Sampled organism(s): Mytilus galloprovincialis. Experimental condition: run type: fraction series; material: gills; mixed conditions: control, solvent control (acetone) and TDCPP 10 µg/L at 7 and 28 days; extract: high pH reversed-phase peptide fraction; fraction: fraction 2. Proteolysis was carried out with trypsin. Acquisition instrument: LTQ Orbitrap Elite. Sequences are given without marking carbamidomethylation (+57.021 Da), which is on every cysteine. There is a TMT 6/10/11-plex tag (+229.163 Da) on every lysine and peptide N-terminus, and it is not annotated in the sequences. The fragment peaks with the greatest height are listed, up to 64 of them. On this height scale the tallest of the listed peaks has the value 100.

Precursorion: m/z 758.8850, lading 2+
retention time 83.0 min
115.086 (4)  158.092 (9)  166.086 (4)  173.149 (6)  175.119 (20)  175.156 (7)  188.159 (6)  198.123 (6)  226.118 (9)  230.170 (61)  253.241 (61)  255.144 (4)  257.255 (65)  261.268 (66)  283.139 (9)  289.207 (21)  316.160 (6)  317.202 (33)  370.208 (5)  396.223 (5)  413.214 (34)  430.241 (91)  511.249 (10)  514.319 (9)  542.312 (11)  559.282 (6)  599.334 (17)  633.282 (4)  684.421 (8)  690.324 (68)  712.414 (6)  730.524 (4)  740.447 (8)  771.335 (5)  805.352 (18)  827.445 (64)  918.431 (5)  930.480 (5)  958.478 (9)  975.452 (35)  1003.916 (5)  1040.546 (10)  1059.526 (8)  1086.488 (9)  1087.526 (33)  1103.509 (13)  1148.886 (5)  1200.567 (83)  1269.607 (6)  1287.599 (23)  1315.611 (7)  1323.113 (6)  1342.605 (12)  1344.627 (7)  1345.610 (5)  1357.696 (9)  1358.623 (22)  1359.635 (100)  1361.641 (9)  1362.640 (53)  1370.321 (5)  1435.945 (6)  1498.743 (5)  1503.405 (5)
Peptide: SPQGIDMEPGTR - 99%
Modified residues: only the fixed ones
Mass error: +0.0 ppm
Backbone bonds with an ion: 9 of 11
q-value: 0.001
Neutral mass: 1515.755 Da
Order not shown by the fragments: P9-T11
Fragment ions: {"y4": 430.24, "y11": 1200.57, "y6": 690.32, "b6": 827.45, "cleaved tag": 230.17, "y9": 975.45, "y4-NH3": 413.21, "b1": 317.20, "b8": 1087.53, "a1": 289.21, "y1": 175.12, "y7": 805.35, "b4": 599.33, "y10": 1103.51, "b3": 542.31, "PQGID internal": 511.25, "y10-NH3": 1086.49, "PQ internal": 226.12, "PQG internal": 283.14, "b7": 958.48, "a3": 514.32, "y1-NH3": 158.09, "a5": 684.42, "a8": 1059.53, "b5": 712.41, "y3-NH3": 316.16, "y5": 559.28, "PQ-CO internal": 198.12, "PQGI internal": 396.22, "y8": 918.43}